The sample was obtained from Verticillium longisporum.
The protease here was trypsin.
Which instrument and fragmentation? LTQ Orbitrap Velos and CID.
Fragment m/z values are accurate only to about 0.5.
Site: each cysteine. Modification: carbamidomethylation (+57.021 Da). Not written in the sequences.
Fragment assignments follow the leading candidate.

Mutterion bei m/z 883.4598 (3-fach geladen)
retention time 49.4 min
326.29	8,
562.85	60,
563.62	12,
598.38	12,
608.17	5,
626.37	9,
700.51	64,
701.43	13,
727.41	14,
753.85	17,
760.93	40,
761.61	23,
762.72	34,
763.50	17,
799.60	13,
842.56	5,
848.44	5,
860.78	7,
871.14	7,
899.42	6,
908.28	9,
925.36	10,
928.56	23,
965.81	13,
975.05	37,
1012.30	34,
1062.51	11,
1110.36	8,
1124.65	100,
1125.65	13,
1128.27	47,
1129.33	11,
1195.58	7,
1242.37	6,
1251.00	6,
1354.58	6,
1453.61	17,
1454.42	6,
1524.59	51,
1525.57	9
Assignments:
y11 1124.65
y7 700.51
y11++ 562.85
b14 1524.59
y15++ 760.93
b18++ 975.05
y20++ 1012.30
b14++ 762.72
y9 928.56
b14-H2O++ 753.85
b13 1453.61
b13++ 727.41
y11 13C 1125.65
y7 13C 701.43
y8 799.60
y12++ or a5 598.38
y21++ 1062.51
b17++ 925.36
b8 908.28
b5 626.37
b14 13C 1525.57
b10-H2O 1110.36
y17++ 871.14
b16++ 860.78
b13 13C 1454.42
b12 1354.58
y16++ 842.56
b5-H2O 608.17
Rank 1: TIYFTPNAGYPEVAPVEVPAGQSIK
Certainty: 0.90
Alternatives: nothing close
Intensity explained: 80%
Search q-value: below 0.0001
Stretches of unproven order: T1-F4, P6-A8, P11-E12, P15-V16, P19-K25